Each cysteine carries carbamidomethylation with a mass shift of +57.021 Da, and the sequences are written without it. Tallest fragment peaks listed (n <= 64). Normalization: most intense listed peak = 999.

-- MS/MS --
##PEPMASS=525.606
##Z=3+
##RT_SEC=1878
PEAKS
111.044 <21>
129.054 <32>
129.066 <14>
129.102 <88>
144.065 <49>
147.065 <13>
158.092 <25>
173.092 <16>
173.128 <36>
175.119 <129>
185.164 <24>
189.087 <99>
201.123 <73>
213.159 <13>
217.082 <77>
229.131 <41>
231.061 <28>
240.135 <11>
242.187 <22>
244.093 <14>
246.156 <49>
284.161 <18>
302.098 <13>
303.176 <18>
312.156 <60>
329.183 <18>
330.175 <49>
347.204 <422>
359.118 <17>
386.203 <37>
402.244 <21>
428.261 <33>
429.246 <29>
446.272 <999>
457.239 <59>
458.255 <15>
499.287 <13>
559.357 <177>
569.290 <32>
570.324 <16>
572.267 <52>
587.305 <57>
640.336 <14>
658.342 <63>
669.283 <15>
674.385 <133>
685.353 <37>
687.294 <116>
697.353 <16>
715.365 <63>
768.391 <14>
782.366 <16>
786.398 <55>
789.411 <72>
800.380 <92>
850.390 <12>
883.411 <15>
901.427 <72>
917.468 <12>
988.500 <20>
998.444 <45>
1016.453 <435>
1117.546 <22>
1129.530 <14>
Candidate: DTIKEAGADDIVTAR 0.99
PTMs: none | Elemental formula: C65H111N19O26 | Calculated mass: 1573.7948 Da | Explained intensity: 84% | Backbone bonds with an ion: 12 of 14 | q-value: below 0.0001 | From protein: Peptide hydrolase (SMACR_01126, A0A8S8ZU21) | Species: Sordaria macrospora | Order not fixed by the main ion series: D1-T2, I3-K4
Fragment annotation: y1 = 175.119, y2 = 246.156, y3 = 347.204, y4 = 446.272, y5 = 559.357, y6 = 674.385, y7 = 789.411, y9 = 917.468, y10 = 988.500, y11 = 1117.546, b2 = 217.082, b5 = 587.305, b6 = 658.342, b7 = 715.365, b8 = 786.398, b9 = 901.427, b10 = 1016.453, b11 = 1129.530, y1-NH3 = 158.092, y2-NH3 = 229.131, y3-NH3 = 330.175, y4-H2O = 428.261, y4-NH3 = 429.246, y6-NH3++ = 329.183, y7-H2O++ = 386.203, b3-H2O = 312.156, b5-H2O = 569.290, b6-H2O = 640.336, b7-H2O = 697.353, b8-H2O = 768.391, b9-H2O = 883.411, b10-H2O = 998.444, a2 = 189.087, int(AG) = 129.066, int(TA) = 173.092, int(VT-CO) = 173.128, int(IV-CO) = 185.164, int(VT) = 201.123, int(IV) = 213.159, int(DD) = 231.061, int(IK) = 242.187, int(GAD) = 244.093, int(ADD) = 302.098, int(GADD) = 359.118

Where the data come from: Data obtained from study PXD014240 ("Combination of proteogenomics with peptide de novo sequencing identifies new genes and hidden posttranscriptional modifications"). Sample: Sordaria macrospora. Sample details: strain: R19027 (wild type); genotype: wild type; genome: PRJNA391581; material: mycelium; time: 7 days; medium: BMM liquid medium; method: trypsin digestion, pH 8. Digestion was done with trypsin.